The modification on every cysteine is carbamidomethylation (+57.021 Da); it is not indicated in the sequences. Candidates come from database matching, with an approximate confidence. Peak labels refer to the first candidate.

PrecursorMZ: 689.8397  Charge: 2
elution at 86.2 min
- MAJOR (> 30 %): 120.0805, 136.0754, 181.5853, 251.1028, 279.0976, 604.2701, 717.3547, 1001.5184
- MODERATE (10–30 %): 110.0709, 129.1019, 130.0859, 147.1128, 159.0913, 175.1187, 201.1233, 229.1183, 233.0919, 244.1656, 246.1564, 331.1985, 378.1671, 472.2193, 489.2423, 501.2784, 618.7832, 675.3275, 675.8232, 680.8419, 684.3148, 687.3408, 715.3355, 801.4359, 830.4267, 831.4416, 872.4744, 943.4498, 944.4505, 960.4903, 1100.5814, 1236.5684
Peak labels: y1 at 147.1128; y2 at 244.1656; y3 at 331.1985; y7 at 801.4359; y8 at 872.4744; y9 at 1001.5184; y10 at 1100.5814; b2 at 279.0976; b3 at 378.1671; y1-H2O at 129.1019; y1-NH3 at 130.0859; a2 at 251.1028; p-H2O(2+) at 680.8419; imm(Y) at 136.0754
Candidates, best first: {"YDVEALDLESPK": "99%"}
Elemental formula: C61H95N13O23; Monoisotopic mass: 1377.6664 Da; Precursor error: -1.1 ppm; Protein's organism: Homo sapiens; Peptide ends: one end was not made by the enzyme; Order not fixed by the main ion series: Y1-D2, L6-E9

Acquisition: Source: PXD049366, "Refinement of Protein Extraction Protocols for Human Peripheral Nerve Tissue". The biological source of the sample is Homo sapiens. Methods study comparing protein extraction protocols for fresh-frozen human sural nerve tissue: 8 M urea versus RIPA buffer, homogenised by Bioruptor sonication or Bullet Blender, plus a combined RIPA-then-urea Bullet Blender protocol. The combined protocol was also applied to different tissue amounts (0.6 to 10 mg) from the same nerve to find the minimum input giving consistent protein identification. Tissue lysed in 8 M urea and/or RIPA buffer (Bioruptor or Bullet Blender), reduced with DTT, alkylated with IAA, ethanol precipitated, Lys-C/trypsin digested; nanoLC C18 on Orbitrap Eclipse, positive DDA, HCD. Sample conditions: material: sural nerve tissue, fresh frozen; extract: RIPA buffer then 8 M urea, Bullet Blender; dose: 4700 µg tissue. The enzyme used for digestion was trypsin. Spectra were recorded on Orbitrap Eclipse using HCD fragmentation.